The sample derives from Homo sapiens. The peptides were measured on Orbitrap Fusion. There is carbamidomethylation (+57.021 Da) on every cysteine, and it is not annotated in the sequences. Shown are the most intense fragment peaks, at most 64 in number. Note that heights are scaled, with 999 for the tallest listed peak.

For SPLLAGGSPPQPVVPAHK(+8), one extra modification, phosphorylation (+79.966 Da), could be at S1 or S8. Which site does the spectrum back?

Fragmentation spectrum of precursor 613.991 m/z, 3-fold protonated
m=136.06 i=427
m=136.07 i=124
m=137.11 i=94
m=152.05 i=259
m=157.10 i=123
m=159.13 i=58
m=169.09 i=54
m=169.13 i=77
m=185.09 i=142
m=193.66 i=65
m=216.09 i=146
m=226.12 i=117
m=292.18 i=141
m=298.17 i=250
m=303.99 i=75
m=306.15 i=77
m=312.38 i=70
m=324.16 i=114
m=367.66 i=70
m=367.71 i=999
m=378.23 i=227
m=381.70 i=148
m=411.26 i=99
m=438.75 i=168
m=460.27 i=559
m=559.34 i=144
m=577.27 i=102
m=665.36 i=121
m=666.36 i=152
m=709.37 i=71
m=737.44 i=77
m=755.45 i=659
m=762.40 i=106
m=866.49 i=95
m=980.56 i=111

S8 is the site: SPLLAGGS(ph)PPQPVVPAHK(+8). For b2 at 185.09, b3 at 298.17 and b4 at 411.26, S8 gives a match and placement on S1 gives none.

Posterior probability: 0.99
Annotated peaks:
ion	m/z
y7	755.45
y4	460.27
b3	298.17
y7++	378.23
y14-H3PO4++	666.36
y5	559.34
b2	185.09
y2	292.18
a2	157.10
b8-H3PO4	665.36
int. PQ	226.12
y9	980.56
b9-H3PO4	762.40
b4	411.26
y8-NH3	866.49
y1-H2O	137.11
int. PAH	306.15